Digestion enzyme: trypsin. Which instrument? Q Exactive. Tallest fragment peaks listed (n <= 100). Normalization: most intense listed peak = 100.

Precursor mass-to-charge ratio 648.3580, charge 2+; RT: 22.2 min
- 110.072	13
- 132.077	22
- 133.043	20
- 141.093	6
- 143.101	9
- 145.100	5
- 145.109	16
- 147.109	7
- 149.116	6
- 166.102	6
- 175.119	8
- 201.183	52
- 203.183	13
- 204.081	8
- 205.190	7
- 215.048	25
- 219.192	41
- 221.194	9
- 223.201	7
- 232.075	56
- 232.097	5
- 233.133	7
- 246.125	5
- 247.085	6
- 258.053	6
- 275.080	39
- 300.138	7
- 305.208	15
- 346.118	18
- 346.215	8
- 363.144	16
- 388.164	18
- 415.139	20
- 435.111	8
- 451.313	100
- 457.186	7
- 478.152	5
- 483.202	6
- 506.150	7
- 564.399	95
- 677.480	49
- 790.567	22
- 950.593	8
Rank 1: AC[+57.0215]NC[+57.0215]LLLK[+304.2054]
Confidence: secure, 99%
Modified residues: carbamidomethylation on C2, carbamidomethylation on C4 and an iTRAQ 8-plex tag on K8; Elemental formula: C48[13C]7H98N15[15N]O15S2; Theoretical neutral mass: 1294.7044 Da; Precursor mass error: -2.3 ppm; Explained intensity: 58%; Bonds covered: 6 of 7; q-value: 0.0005
Fragment annotation: C(cam) immonium = 133.04, a2 = 204.08, b2 = 232.08, int. C[+57.0215]N-CO = 247.09, int. C[+57.0215]N = 275.08, tag ion = 305.21, b3 = 346.12, int. NC[+57.0215]L = 388.16, int. C[+57.0215]NC[+57.0215] = 435.11, y1 = 451.31, a4 = 478.15, b4 = 506.15, y2 = 564.40, y3 = 677.48, y4 = 790.57, y5 = 950.59